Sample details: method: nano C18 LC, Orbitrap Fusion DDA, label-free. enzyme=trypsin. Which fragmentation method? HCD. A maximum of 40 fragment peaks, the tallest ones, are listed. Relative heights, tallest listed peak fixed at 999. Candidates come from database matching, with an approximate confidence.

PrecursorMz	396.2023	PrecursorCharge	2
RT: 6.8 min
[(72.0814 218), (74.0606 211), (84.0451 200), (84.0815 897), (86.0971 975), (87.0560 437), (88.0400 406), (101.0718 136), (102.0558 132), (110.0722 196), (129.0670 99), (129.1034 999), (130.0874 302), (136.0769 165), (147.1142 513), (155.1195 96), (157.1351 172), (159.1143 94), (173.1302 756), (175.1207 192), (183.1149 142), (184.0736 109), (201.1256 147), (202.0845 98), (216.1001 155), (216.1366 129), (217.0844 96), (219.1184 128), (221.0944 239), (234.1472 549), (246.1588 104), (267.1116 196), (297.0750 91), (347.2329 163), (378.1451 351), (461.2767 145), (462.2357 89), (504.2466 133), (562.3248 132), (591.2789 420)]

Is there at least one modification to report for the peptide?
No, nothing to report.

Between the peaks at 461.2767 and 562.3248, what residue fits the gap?
A difference of 101.0481 is observed; it matches threonine (T), residue mass 101.0477.

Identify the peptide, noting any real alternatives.
NDTNLSK
Certainty: secure
Alternatives: nothing close

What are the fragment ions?
129.1034: y1-H2O
86.0971: imm. L/I
84.0815: imm. K-NH3
234.1472: y2
147.1142: y1
87.0560: a1
88.0400: imm. D
130.0874: y1-NH3
74.0606: imm. T
347.2329: y3
461.2767: y4
562.3248: y5
216.1366: y2-H2O
202.0845: a2

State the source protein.
Pentafunctional AROM polypeptide (ARO1, P08566), residues 42 to 48.

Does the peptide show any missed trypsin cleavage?
None present.